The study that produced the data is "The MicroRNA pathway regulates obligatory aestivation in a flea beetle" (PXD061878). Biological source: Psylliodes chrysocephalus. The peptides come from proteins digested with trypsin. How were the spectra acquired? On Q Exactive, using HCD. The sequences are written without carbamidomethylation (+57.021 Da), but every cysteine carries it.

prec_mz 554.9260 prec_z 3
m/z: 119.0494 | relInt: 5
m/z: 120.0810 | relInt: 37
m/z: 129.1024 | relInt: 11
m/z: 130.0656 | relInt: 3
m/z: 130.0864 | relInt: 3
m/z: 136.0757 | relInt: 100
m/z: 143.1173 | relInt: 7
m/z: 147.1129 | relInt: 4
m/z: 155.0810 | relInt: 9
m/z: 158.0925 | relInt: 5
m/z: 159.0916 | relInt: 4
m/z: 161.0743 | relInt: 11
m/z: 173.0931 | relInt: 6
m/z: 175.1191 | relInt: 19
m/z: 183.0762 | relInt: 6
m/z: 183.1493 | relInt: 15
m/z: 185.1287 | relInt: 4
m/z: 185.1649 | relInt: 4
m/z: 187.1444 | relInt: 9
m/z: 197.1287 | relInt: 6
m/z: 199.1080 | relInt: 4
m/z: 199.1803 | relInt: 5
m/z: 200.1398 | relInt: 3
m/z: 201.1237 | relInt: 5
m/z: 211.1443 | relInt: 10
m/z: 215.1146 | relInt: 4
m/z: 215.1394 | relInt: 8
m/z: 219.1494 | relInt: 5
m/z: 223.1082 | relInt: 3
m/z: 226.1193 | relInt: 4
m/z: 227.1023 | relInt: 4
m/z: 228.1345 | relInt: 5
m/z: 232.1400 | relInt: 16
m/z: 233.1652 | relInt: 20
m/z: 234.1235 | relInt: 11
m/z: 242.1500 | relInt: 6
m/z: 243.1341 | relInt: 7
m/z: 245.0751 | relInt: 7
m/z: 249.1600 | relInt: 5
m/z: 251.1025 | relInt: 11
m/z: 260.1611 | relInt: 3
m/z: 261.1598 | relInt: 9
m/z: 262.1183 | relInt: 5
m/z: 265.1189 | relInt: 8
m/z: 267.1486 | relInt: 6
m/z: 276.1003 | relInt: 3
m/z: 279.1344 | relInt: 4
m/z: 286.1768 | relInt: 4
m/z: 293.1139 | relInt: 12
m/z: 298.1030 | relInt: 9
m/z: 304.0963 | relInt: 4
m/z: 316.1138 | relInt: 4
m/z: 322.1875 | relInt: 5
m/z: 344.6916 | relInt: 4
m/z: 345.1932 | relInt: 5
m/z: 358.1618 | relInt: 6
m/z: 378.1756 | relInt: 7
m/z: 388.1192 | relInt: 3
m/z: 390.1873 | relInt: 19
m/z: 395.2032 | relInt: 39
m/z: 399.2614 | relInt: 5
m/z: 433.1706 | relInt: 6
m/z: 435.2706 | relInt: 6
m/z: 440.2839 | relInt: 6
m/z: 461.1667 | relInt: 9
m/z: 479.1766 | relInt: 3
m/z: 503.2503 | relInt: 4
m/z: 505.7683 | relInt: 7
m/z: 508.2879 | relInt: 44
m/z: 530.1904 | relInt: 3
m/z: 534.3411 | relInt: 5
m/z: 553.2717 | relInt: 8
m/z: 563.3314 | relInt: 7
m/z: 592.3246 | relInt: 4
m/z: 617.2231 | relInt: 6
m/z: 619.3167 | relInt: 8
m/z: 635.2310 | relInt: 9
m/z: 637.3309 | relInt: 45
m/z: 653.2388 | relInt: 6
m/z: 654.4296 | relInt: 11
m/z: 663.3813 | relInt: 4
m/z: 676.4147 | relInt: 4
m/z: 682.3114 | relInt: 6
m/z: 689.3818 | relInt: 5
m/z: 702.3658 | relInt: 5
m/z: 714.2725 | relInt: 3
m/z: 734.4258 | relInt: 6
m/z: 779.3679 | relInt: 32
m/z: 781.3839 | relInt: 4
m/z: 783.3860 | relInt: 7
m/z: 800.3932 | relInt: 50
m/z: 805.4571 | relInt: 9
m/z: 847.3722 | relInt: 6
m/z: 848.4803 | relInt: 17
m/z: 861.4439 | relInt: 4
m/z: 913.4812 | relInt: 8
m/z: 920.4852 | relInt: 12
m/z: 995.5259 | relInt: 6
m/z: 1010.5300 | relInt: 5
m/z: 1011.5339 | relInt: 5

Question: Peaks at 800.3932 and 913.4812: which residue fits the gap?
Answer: Gap: 113.0880 | Match: leucine or isoleucine (L/I) | Residue mass: 113.0841

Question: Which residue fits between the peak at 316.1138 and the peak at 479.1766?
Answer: The peaks are 163.0628 apart, matching tyrosine (Y) with residue mass 163.0633.

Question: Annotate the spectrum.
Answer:
175.1191: y1
232.1400: y2
395.2032: y3
508.2879: y4
637.3309: y5
800.3932: y6
913.4812: y7
1010.5300: y8
505.7683: y8 2+
316.1138: b3
479.1766: b4
653.2388: b6
158.0925: y1-NH3
215.1146: y2-NH3
378.1756: y3-NH3
619.3167: y5-H2O
183.0762: b2-H2O
298.1030: b3-H2O
461.1667: b4-H2O
635.2310: b6-H2O
173.0931: a2
183.1493: int PL-CO
211.1443: int PL
223.1082: int YS-CO
243.1341: int EI
251.1025: int YS
265.1189: int YE-CO
293.1139: int YE
503.2503: int PLYE
136.0757: imm(Y)
1011.5339: y8 isotope

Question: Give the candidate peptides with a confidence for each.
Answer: {"EADYSSPLYEIYGR": 0.99}
Likely also present: TIAIIAEGIPENYTR, charge 3, m/z 554.30; its peaks: b2 215.1394, b3 286.1768, b4 399.2614, y4 553.2717, y5 682.3114, y6 779.3679